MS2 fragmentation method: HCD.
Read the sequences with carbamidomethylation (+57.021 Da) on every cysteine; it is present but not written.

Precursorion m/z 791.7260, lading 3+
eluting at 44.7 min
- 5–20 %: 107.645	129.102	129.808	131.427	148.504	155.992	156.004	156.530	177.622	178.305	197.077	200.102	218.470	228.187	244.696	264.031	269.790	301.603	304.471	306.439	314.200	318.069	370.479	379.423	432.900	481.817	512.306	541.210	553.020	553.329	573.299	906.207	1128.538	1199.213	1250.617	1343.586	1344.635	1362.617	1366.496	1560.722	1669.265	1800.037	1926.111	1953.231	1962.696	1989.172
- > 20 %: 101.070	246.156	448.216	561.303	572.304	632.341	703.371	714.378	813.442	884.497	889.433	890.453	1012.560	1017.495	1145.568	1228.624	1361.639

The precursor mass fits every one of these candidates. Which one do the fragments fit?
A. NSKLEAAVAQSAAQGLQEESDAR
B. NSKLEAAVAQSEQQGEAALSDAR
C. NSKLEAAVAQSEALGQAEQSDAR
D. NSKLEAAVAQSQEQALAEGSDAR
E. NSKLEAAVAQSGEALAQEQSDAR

B, sequence NSKLEAAVAQSEQQGEAALSDAR. b and y ions that find a matching peak: 9 for A, 16 for B, 11 for C, 11 for D and 10 for E.

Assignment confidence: near certain, 99%
Ion assignments: immonium Q 101.070, int. AQ 200.102, y2 246.156, y4 448.216, y5 561.303, b5 572.304, y6 632.341, y7 703.371, b7 714.378, b8 813.442, b9 884.497, y9 889.433, b10 1012.560, y10 1017.495, y11-NH3 1128.538, y11 1145.568, b12 1228.624, y13 1361.639, y15 1560.722